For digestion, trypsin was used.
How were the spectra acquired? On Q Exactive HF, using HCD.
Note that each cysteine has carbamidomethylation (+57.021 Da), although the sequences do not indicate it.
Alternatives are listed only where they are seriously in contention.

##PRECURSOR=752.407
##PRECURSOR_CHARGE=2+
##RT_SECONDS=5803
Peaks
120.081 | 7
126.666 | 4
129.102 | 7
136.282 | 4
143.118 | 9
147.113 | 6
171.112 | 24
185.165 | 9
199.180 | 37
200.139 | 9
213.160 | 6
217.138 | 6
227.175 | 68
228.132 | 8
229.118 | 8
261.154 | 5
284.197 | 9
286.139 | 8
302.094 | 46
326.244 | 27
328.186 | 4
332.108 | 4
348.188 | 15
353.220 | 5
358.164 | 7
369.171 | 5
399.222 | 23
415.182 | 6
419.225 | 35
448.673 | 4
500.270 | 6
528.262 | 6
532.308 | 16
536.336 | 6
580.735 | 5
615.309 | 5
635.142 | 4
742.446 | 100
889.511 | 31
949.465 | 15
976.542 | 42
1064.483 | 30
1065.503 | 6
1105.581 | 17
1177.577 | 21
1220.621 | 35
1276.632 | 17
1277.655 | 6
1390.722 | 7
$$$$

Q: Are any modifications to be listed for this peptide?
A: No, there is none to report.

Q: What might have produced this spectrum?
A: LGLDESFPIIASGGK
Probability: 0.99

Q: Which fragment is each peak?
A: 120.081 imm(F), 129.102 y1-H2O, 143.118 a2, 147.113 y1, 171.112 b2, 199.180 int II-CO, 227.175 int II, 229.118 int LD, 261.154 y3, 284.197 b3, 286.139 int GLD, 332.108 int DES, 348.188 y4, 399.222 b4, 415.182 int GLDE, 419.225 y5, 500.270 a5, 528.262 b5, 532.308 y6, 742.446 y8, 889.511 y9, 976.542 y10, 1105.581 y11, 1220.621 y12, 1390.722 y14

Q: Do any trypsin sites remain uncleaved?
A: Zero missed sites.

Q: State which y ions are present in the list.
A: y1, y3, y4, y5, y6, y8, y9, y10, y11, y12 and y14.

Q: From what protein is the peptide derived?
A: Hydrolase (BSQ49_07140, A0A3Q8CT07, Liquorilactobacillus hordei), residues 178 to 192.